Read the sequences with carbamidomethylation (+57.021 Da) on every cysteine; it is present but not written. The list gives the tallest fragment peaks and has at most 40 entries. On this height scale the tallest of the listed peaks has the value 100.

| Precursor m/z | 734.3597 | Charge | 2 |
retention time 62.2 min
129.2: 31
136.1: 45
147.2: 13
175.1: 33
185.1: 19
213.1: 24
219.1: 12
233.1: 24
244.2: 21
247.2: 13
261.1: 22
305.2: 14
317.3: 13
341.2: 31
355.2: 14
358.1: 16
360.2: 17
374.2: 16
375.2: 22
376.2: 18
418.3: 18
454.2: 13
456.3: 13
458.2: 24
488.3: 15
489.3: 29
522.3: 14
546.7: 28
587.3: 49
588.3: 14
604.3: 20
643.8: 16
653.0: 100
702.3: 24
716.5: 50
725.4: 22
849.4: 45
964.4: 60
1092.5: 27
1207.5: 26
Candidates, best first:
  YPDKDFDEGLLR, 99%
Calculated mass: 1466.7042 Da
Error: +0.5 ppm
Matched intensity: 54%
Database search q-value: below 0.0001
Protein match: Putative virion structural protein 8 (SPN3US_0081, G5DEH4)
Neutral mass: 1466.705 Da
Labelled peaks:
175.1,y1 +R
458.2,y4 +GLL
587.3,y5 +E
702.3,y6 +D
849.4,y7 +F
964.4,y8 +D
1092.5,y9 +K
546.7,y9++
1207.5,y10 +D
604.3,y10++
653.0,y11++ +P
261.1,b2 +YP
643.8,y11-H2O++
358.1,b3-H2O
233.1,a2
725.4,precursor-H2O++
588.3,y5 M+1

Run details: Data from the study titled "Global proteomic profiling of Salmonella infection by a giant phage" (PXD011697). The sample comes from Salmonella phage SPN3US. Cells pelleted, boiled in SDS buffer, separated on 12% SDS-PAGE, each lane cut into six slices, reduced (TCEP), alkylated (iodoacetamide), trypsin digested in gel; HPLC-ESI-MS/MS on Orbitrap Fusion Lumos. Sample conditions: material: cells; medium: M9CA medium with glucose. enzyme=trypsin. MS/MS acquired on Orbitrap Fusion Lumos. Fragment tolerance: 0.5 m/z.